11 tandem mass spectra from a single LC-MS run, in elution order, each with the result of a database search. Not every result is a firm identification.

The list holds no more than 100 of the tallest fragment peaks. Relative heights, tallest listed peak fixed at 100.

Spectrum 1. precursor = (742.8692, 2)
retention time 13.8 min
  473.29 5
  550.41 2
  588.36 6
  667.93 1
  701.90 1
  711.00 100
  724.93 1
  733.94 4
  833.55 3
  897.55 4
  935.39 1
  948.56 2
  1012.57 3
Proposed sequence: (tmt)-GADDAM(ox)ESSK(tmt), 0.85; alternatively something else, 0.15
Mods: a TMT 6/10/11-plex tag on the N-terminus, oxidation on M6 and a TMT 6/10/11-plex tag on K10
Molecular formula: C54[13C]8H103N13[15N]2O24S
Bond coverage: 3 of 9
Neutral mass: 1483.724 Da
Peak labels: 473.29: b3, 550.41: y3, 588.36: b4, 733.94: precursor-H2O^2, 897.55: y6, 935.39: b7, 1012.57: y7

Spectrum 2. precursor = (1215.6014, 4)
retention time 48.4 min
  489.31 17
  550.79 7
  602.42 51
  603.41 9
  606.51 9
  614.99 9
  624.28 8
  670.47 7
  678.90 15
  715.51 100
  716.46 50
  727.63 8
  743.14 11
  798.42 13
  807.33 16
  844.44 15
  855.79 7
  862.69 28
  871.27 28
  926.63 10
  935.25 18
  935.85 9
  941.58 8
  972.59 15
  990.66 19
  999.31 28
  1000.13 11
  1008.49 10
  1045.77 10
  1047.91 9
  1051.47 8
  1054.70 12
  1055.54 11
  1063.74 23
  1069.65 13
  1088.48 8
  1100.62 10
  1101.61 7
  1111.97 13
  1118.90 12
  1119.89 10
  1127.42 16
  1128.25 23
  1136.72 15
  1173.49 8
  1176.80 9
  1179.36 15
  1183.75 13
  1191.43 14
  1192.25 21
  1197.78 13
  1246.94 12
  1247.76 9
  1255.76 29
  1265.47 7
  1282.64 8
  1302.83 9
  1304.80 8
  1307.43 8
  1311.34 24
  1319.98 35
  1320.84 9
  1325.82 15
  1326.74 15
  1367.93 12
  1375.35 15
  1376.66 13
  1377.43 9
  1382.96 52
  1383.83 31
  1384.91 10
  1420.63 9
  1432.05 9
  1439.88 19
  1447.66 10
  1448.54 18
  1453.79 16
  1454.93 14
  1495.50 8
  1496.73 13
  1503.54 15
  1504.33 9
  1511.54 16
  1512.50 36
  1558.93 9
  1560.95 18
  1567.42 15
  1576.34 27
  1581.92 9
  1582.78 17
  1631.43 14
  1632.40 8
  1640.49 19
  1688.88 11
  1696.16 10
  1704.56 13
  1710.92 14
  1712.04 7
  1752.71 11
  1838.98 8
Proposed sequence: (tmt)-STAILPEQQQQQQQQQQQQQQQQQQQQ(deam)QQQQQQYHIR, 0.30; alternatively (tmt)-STAILPEQQQQQQQQQQQQQQQQQQQ(deam)QQQQQQQYHIR, 0.20; alternatively (tmt)-STAILPEQQQQQQQQQQQQQQQQQQQQQ(deam)QQQQQYHIR, 0.10; alternatively (tmt)-STAILPEQQQQQQQQQQQQQQQQQQ(deam)QQQQQQQQYHIR, 0.10; alternatively something else, 0.30
Neutral mass: 4858.376 Da
Peak labels (best match): 489.31: b3, 550.79: y8^2, 602.42: b4, 603.41: b4 iso1, 614.99: y9^2, 678.90: y10^2, 715.51: b5, 727.63: b11^2, 844.44: y6, 855.79: b13^2, 941.58: b7, 972.59: y7, 1063.74: y16^2, 1069.65: b8, 1100.62: y8, 1101.61: y8 iso1, 1197.78: b9, 1255.76: y19^2, 1319.98: y20^2, 1325.82: b10, 1326.74: b10 iso1, 1367.93: b21^2, 1432.05: b22^2, 1447.66: y22^2, 1453.79: b11, 1454.93: b11 iso1, 1581.92: b12, 1752.71: b27^2

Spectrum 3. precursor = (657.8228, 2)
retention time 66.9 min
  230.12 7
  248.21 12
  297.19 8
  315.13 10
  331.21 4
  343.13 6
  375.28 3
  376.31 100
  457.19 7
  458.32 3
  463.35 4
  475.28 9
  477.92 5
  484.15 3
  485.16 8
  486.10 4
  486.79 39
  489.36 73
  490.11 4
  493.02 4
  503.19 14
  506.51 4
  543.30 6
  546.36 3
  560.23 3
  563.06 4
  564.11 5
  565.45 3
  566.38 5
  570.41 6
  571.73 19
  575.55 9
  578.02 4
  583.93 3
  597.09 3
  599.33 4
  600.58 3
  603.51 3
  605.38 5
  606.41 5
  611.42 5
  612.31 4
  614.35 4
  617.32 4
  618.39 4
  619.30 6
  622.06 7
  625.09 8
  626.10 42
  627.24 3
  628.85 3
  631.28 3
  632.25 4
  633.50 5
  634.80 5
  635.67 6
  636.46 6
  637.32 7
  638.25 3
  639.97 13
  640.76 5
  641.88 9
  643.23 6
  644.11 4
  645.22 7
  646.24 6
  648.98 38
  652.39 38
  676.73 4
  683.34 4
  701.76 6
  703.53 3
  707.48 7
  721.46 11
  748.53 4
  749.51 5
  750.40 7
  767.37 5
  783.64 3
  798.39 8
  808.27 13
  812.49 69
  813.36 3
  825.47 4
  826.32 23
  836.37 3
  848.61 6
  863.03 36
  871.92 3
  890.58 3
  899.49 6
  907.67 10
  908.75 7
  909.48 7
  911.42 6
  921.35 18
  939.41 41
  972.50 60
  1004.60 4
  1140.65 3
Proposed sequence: GDGLC(cam)C(cam)YLK(tmt), 0.99
Mods: carbamidomethylation on C5, carbamidomethylation on C6 and a TMT 6/10/11-plex tag on K9
Molecular formula: C53[13C]4H92N13[15N]O17S2
Bond coverage: 7 of 8
Neutral mass: 1313.631 Da
Peak labels: 230.12: b3, 315.13: a4, 343.13: b4, 376.31: y1, 475.28: a5, 485.16: b5-H2O, 486.79: y5^2, 489.36: y2, 503.19: b5, 571.73: y7^2, 645.22: b6-H2O, 648.98: precursor-H2O^2, 652.39: y3, 808.27: b7-H2O, 812.49: y4, 813.36: y4 iso1, 826.32: b7, 921.35: b8-H2O, 939.41: b8, 972.50: y5

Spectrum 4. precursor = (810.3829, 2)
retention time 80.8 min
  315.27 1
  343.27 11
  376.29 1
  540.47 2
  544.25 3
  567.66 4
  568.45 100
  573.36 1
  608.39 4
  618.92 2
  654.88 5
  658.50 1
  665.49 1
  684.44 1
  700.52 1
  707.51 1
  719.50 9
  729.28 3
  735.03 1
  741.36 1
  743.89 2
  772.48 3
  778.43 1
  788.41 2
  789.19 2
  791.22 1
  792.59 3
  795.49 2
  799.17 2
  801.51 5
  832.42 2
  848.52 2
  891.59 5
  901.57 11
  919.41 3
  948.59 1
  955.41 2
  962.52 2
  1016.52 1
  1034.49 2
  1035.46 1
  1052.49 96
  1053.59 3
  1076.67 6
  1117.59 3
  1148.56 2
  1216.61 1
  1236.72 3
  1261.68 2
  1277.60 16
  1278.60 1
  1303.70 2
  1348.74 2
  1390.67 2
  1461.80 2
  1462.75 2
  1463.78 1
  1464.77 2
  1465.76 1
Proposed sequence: (tmt)-LPQPPEGQC(cam)YSN(deam), 0.98
Mods: a TMT 6/10/11-plex tag on the N-terminus, carbamidomethylation on C9 and deamidation on N12
Molecular formula: C67[13C]4H107N16[15N]O24S
Bond coverage: 6 of 11
Neutral mass: 1618.751 Da
Peak labels: 343.27: b1, 540.47: a3, 544.25: y4, 568.45: b3, 729.28: y6, 801.51: precursor-H2O^2, 891.59: b6, 948.59: b7, 1034.49: y9-H2O, 1052.49: y9, 1053.59: y9 iso1, 1076.67: b8, 1236.72: b9, 1277.60: y11, 1278.60: y11 iso1

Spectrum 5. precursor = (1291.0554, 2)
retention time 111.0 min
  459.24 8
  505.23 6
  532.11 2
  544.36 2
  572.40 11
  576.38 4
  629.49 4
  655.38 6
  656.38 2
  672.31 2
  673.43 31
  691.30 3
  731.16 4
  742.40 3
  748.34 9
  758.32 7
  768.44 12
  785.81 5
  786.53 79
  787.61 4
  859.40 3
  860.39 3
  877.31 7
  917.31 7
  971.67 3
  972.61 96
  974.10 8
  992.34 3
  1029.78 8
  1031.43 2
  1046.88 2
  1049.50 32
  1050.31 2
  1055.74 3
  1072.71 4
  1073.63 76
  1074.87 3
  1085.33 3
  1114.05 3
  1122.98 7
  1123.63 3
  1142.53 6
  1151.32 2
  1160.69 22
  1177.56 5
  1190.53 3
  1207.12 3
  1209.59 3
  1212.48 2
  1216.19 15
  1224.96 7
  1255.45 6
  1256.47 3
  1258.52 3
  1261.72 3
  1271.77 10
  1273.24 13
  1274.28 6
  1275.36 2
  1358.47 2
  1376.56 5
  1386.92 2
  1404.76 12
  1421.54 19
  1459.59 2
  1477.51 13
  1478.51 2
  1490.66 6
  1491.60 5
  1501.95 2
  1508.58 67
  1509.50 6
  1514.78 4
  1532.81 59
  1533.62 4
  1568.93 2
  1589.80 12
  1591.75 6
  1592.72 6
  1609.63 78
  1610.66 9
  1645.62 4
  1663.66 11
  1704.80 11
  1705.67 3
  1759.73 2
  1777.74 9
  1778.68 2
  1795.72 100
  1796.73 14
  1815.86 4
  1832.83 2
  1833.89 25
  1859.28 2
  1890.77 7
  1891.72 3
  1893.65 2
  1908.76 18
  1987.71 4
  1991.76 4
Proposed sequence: (tmt)-DNLTLWTSEN(deam)QGDEGDAGEGEN, 0.95
Mods: a TMT 6/10/11-plex tag on the N-terminus and deamidation on N10
Molecular formula: C102[13C]4H158N27[15N]O47
Bond coverage: 15 of 21
Neutral mass: 2580.096 Da
Peak labels: 459.24: b2, 505.23: y5, 544.36: a3, 572.40: b3, 576.38: y6, 655.38: b4-H2O, 673.43: b4, 691.30: y7, 748.34: y8, 768.44: b5-H2O, 786.53: b5, 787.61: b5 iso1, 859.40: y9-H2O, 860.39: y9-NH3, 877.31: y9, 972.61: b6, 992.34: y10, 1031.43: y11-H2O, 1049.50: y11, 1050.31: y11 iso1, 1055.74: b7-H2O, 1073.63: b7, 1160.69: b8, 1177.56: y12, 1261.72: a9, 1271.77: b9-H2O, 1404.76: b10, 1421.54: y14, 1490.66: y15-H2O, 1508.58: y15, 1509.50: y15 iso1, 1514.78: b11-H2O, 1532.81: b11, 1533.62: b11 iso1, 1589.80: b12, 1609.63: y16, 1610.66: y16 iso1, 1704.80: b13, 1705.67: b13 iso1, 1777.74: y17-H2O, 1795.72: y17, 1796.73: y17 iso1, 1815.86: b14-H2O, 1833.89: b14, 1908.76: y18, 1991.76: y19-H2O

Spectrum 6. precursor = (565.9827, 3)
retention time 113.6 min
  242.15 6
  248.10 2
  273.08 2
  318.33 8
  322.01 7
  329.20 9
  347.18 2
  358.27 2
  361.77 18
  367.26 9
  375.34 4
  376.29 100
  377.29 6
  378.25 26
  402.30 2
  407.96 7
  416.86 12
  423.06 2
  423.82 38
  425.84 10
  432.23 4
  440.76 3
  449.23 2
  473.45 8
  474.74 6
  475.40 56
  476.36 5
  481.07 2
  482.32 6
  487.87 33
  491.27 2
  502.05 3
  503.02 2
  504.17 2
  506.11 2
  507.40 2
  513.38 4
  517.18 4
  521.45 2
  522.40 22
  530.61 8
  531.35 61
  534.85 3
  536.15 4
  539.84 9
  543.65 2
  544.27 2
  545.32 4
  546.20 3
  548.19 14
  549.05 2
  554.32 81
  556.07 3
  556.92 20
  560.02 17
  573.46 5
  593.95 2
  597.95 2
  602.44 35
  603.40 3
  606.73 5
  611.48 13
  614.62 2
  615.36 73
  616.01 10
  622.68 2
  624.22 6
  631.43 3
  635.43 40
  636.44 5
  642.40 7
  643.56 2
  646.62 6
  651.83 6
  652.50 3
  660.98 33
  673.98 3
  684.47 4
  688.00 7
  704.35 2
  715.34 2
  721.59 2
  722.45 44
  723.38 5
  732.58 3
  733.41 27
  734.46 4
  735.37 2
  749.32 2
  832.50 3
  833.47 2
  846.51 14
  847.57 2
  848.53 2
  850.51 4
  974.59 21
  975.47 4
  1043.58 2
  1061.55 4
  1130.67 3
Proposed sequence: (tmt)-VPFC(cam)LQSC(cam)VK(tmt), 0.99
Mods: a TMT 6/10/11-plex tag on the N-terminus, carbamidomethylation on C4, carbamidomethylation on C8 and a TMT 6/10/11-plex tag on K10
Molecular formula: C70[13C]8H128N16[15N]2O19S2
Bond coverage: 8 of 9
Neutral mass: 1694.926 Da
Peak labels: 329.20: b1, 361.77: y4^2, 367.26: b4^2, 376.29: y1, 377.29: y1 iso1, 416.86: y5-H2O^2, 423.82: b5^2, 425.84: y5^2, 473.45: y6-H2O^2, 475.40: y2, 476.36: y2 iso1, 482.32: y6^2, 487.87: b6^2, 522.40: b7-H2O^2, 531.35: b7^2, 560.02: precursor-H2O^3, 573.46: b3, 602.44: b8-H2O^2, 611.48: b8^2, 635.43: y3, 636.44: y3 iso1, 660.98: b9^2, 684.47: y9^2, 722.45: y4, 723.38: y4 iso1, 733.41: b4, 734.46: b4 iso1, 832.50: y5-H2O, 833.47: y5-H2O iso1, 846.51: b5, 847.57: b5 iso1, 850.51: y5, 974.59: b6, 975.47: b6 iso1, 1061.55: b7

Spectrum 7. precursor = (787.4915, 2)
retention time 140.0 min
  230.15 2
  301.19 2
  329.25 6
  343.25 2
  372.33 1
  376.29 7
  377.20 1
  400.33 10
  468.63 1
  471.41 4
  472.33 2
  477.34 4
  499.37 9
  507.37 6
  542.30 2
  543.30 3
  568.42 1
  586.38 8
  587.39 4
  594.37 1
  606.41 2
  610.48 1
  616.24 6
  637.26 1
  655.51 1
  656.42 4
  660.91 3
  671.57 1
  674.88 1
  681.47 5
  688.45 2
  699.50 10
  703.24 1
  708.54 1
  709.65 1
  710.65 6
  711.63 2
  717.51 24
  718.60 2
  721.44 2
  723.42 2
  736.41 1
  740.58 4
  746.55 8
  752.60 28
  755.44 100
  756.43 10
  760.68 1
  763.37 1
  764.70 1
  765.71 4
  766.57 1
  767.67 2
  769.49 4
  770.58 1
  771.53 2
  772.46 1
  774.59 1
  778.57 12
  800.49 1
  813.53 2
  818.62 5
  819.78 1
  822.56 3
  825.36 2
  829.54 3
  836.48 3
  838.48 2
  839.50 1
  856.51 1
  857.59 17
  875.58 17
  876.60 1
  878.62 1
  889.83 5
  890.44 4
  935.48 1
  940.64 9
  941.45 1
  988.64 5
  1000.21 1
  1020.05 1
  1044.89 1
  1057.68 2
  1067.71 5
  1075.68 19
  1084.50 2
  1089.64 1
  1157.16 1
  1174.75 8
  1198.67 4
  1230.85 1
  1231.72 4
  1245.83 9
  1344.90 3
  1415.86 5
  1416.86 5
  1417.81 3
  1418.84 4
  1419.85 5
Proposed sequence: (tmt)-VAVSLGTPIMK(tmt), 0.99
Mods: a TMT 6/10/11-plex tag on the N-terminus and a TMT 6/10/11-plex tag on K11
Molecular formula: C66[13C]8H130N14[15N]2O18S
Bond coverage: 9 of 10
Neutral mass: 1572.968 Da
Peak labels: 329.25: b1, 376.29: y1, 377.20: y1 iso1, 400.33: b2, 471.41: a3, 499.37: b3, 507.37: y2, 586.38: b4, 681.47: b5-H2O, 699.50: b5 or y4-H2O, 717.51: y4, 718.60: y4 iso1, 778.57: precursor-H2O^2, 818.62: y5, 819.78: y5 iso1, 829.54: a7, 857.59: b7, 875.58: y6, 876.60: y6 iso1, 988.64: y7, 1067.71: b9, 1075.68: y8, 1174.75: y9, 1198.67: b10, 1245.83: y10

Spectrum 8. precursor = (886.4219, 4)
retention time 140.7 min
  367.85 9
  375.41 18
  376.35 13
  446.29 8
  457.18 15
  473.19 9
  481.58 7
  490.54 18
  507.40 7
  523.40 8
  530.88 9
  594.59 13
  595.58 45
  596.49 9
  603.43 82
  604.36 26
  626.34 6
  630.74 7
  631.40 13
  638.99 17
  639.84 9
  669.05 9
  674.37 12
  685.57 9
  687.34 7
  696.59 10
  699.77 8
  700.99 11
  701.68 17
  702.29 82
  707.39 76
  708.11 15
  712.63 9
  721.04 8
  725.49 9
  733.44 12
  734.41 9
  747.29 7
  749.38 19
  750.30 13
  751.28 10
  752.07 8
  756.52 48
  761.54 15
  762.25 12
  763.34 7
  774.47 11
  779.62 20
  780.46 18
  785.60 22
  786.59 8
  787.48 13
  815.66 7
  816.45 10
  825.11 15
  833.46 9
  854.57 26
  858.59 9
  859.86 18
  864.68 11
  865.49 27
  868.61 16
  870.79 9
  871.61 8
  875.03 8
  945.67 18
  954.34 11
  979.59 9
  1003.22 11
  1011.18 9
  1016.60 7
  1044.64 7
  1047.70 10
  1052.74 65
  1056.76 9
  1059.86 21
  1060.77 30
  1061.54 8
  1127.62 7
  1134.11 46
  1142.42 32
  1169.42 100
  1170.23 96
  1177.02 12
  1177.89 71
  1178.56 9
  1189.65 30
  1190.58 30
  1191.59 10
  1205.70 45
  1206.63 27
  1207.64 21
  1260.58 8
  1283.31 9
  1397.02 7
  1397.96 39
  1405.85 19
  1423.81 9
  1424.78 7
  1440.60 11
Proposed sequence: (tmt)-AHFIMDDPAGNSYLQN(deam)VYAPEDDPEM(ox)K(tmt), 0.35; alternatively (tmt)-AHFIMDDPAGNSYLQNVYAPEDDPEM(ox)K(tmt) via the M+1 peak, 0.30; alternatively (tmt)-AHFIMDDPAGNSYLQ(deam)NVYAPEDDPEM(ox)K(tmt), 0.15; alternatively (tmt)-AHFIMDDPAGN(deam)SYLQNVYAPEDDPEM(ox)K(tmt), 0.10
Neutral mass: 3541.658 Da
Peak labels (best match): 375.41: y4^2, 523.40: y2, 603.43: y8^2, 638.99: y9^2, 699.77: b11^2, 749.38: y4, 825.11: b13^2, 945.67: b15^2, 979.59: y6, 1003.22: b16^2, 1052.74: b17^2, 1134.11: b18^2, 1169.42: b19^2, 1205.70: y8, 1206.63: y8 iso1, 1397.96: b23^2

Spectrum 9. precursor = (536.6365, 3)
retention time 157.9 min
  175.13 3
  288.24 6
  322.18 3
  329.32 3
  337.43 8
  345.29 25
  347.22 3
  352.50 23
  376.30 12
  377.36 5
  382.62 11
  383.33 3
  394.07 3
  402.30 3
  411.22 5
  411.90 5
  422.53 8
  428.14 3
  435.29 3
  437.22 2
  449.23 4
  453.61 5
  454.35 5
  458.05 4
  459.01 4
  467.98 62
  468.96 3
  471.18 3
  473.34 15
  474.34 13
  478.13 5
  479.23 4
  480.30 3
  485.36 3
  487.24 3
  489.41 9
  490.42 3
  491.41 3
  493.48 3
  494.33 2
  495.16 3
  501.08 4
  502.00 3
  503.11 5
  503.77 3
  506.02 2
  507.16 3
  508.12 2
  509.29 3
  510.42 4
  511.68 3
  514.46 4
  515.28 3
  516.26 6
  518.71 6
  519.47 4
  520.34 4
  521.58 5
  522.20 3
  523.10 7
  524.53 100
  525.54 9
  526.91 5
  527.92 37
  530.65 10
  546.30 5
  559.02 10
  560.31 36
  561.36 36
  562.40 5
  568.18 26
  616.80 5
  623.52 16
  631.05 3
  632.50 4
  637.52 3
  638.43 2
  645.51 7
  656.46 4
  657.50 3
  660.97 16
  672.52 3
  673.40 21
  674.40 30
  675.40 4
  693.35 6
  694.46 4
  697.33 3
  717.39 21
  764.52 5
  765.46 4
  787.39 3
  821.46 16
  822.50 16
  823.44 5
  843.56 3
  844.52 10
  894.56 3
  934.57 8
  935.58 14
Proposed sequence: (tmt)-TTNFAGILSQ(deam)GLR, 0.90
Mods: a TMT 6/10/11-plex tag on the N-terminus and deamidation on Q10
Molecular formula: C68[13C]4H119N18[15N]O22
Bond coverage: 10 of 12
Neutral mass: 1606.888 Da
Peak labels: 175.13: y1, 288.24: y2, 345.29: y3, 467.98: b7^2, 474.34: y4, 524.53: b8^2, 530.65: precursor-H2O^3, 546.30: b3, 559.02: b9-H2O^2, 561.36: y5, 562.40: y5 iso1, 568.18: b9^2, 623.52: b10-H2O^2, 660.97: b11^2, 674.40: y6, 693.35: b4, 717.39: b12^2, 764.52: b5, 821.46: b6, 844.52: y8, 934.57: b7

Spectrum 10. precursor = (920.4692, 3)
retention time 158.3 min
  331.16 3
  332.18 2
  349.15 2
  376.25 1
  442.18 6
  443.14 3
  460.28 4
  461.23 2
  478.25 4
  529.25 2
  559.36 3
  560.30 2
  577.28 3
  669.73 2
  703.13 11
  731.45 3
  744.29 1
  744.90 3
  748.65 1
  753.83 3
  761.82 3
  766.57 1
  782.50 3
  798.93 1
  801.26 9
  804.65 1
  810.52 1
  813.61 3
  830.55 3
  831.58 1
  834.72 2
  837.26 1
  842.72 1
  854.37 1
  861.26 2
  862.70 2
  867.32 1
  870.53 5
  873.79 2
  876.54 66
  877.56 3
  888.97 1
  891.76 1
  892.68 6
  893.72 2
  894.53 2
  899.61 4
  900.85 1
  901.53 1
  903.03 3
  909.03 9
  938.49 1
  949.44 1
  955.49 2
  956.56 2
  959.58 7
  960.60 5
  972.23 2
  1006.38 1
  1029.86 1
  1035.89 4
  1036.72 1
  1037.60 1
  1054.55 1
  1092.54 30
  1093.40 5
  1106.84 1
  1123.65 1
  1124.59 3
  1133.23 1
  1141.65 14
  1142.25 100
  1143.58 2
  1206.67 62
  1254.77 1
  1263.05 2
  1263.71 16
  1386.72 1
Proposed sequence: (tmt)-VSDTVVEPYNATLSVHQLVENTD, 0.99
Mods: a TMT 6/10/11-plex tag on the N-terminus
Molecular formula: C117[13C]4H192N29[15N]O43
Bond coverage: 9 of 22
Neutral mass: 2758.386 Da
Peak labels: 331.16: y3-H2O, 460.28: y4-H2O, 478.25: y4, 559.36: y5-H2O, 577.28: y5, 703.13: b11^2, 731.45: b5, 801.26: b13-H2O^2 or y7-NH3, 830.55: b6, 831.58: b6 iso1, 903.03: b15^2, 959.58: b7, 960.60: b7 iso1, 1035.89: b17^2, 1092.54: b18^2, 1124.59: y10-NH3, 1141.65: y10

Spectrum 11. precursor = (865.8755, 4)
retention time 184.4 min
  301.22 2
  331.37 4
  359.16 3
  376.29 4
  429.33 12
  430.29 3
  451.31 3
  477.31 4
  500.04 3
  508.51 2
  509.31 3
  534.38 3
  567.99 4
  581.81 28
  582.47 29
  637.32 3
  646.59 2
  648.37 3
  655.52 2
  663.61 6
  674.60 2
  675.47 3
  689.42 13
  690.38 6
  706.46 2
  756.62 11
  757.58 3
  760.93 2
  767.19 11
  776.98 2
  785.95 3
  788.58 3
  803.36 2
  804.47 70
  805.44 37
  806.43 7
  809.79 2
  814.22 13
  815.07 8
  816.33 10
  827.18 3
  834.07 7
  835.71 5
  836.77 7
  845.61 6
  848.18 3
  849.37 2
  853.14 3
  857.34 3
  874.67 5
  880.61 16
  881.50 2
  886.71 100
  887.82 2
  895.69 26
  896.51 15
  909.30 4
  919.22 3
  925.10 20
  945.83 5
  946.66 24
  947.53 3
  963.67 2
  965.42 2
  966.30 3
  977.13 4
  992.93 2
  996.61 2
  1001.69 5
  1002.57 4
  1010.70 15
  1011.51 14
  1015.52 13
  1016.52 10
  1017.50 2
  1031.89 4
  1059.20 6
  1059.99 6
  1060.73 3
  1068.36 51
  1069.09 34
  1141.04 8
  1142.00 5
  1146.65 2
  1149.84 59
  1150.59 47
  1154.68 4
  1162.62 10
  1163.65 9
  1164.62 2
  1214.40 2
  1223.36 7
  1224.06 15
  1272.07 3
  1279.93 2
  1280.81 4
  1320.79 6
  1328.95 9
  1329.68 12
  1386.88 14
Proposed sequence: (tmt)-AQPYDPNFYDETYDYGGFTMM(ox)FDDRR via the M+1 peak, 0.50; alternatively (tmt)-AQPYDPNFYDETYDYGGFTM(ox)MFDDRR via the M+1 peak, 0.45
Neutral mass: 3459.473 Da (M+1 peak)
Peak labels (best match): 301.22: b1, 331.37: y2, 429.33: b2, 430.29: b2 iso1, 581.81: b8^2, 689.42: b4, 756.62: y12^2, 804.47: b5, 805.44: b5 iso1, 814.22: y13^2, 895.69: y14^2, 1010.70: y16^2, 1015.52: b7, 1016.52: b7 iso1, 1068.36: y17^2, 1149.84: y18^2, 1162.62: b8, 1163.65: b8 iso1, 1328.95: y21^2

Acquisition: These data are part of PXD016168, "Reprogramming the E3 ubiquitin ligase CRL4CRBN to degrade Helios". Origin (species): Homo sapiens. Sample conditions: run type: fraction series; strain: Jurkat; material: cells; health: T-cell acute lymphoblastic leukemia cell line; time: 4 hours; tmt channels: vehicle (DMSO) x3, ALV1 1 µM, ALV2 1 µM; fraction: 23. Proteins were digested with trypsin. The instrument in this experiment was Orbitrap Fusion Lumos; ions were fragmented by CID. Fragment tolerance: 0.5 m/z.